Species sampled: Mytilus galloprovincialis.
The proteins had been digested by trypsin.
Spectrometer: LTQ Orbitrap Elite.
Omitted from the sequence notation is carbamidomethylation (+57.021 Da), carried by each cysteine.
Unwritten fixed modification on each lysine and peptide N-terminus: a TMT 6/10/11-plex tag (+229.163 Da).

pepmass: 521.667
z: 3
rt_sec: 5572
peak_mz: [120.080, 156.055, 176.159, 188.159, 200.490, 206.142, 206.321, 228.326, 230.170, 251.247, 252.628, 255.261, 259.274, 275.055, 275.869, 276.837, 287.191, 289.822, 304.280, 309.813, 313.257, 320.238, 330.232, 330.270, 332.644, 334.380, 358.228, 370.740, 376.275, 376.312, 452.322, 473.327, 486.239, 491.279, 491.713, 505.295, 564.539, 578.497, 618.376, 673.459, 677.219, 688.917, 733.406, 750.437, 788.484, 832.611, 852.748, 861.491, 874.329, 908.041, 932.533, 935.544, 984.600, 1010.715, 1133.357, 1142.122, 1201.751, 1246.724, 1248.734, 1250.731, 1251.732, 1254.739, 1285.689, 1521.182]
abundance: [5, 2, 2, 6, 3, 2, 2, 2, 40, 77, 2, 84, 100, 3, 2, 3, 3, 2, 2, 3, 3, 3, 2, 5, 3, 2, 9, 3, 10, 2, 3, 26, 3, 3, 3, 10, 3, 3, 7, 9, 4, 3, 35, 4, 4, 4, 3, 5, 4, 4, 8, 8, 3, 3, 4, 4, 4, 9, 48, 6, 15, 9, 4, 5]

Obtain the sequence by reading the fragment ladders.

The precursor is at m/z 521.667, its charge is 3+, and its neutral mass is 1561.979 Da.

Beginning at a proton (1.007), read the b ions from the N-terminus:
b1 287.191: +286.184 = G with the terminal +229.16
b2 358.228: +71.037 = A
b3 505.295: +147.067 = F
b4 618.376: +113.081 = L/I
b5 733.406: +115.030 = D
Gap between the last b ion and the whole peptide (MH+, less water): 811.57 = a gap, left open

That gives GAFLD<gap 811.57>; these steps do not settle the rest. Read L as L or I.

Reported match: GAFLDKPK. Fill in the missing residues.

811.57 Da is K[+229.1629]PK[+229.1629], whose residues add up to 811.569.
Whole peptide: calculated 1561.980 Da, measured 1561.979.

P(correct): 0.99
Matched peaks:
  376.275 y1
  473.327 y2
  287.191 b1
  358.228 b2
  505.295 b3
  618.376 b4
  733.406 b5
  330.232 a2
  120.080 immonium F
  230.170 intact tag